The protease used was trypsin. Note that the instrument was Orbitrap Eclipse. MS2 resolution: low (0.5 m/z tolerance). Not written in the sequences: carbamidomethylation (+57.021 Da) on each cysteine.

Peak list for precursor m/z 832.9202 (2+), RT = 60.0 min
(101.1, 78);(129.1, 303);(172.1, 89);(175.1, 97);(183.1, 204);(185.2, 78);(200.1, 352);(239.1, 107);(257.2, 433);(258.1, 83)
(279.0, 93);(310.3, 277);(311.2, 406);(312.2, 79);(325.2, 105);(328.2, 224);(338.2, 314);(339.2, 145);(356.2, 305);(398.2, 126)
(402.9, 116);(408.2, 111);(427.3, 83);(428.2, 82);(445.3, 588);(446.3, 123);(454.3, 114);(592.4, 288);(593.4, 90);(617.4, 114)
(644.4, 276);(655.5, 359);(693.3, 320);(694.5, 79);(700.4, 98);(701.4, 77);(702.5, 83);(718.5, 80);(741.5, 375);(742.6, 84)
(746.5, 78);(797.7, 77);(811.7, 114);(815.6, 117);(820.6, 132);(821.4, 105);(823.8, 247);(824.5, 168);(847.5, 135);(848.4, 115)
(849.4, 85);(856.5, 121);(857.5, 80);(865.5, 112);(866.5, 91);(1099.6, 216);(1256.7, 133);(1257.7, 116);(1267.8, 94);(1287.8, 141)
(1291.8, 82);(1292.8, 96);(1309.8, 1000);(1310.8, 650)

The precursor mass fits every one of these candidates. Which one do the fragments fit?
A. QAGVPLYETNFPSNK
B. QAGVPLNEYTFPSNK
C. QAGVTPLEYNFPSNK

QAGVPLNEYTFPSNK, listed as B. A count of matched b and y ions gives 8 for A, 10 for B and 7 for C.

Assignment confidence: secure, 99%
Identified fragments: 101.1 is a1 | 129.1 is y1-H2O | 172.1 is a2 | 183.1 is b2-NH3 | 200.1 is b2 | 239.1 is b3-H2O | 257.2 is b3 | 328.2 is a4 | 338.2 is b4-H2O | 356.2 is b4 | 427.3 is y4-H2O | 445.3 is y4 | 446.3 is y4 M+1 | 592.4 is y5 | 593.4 is y5 M+1 | 655.5 is y11²⁺ | 693.3 is y6 | 823.8 is parent-H2O²⁺ | 856.5 is y7 | 857.5 is y7 M+1 | 1099.6 is y9 | 1309.8 is y11 | 1310.8 is y11 M+1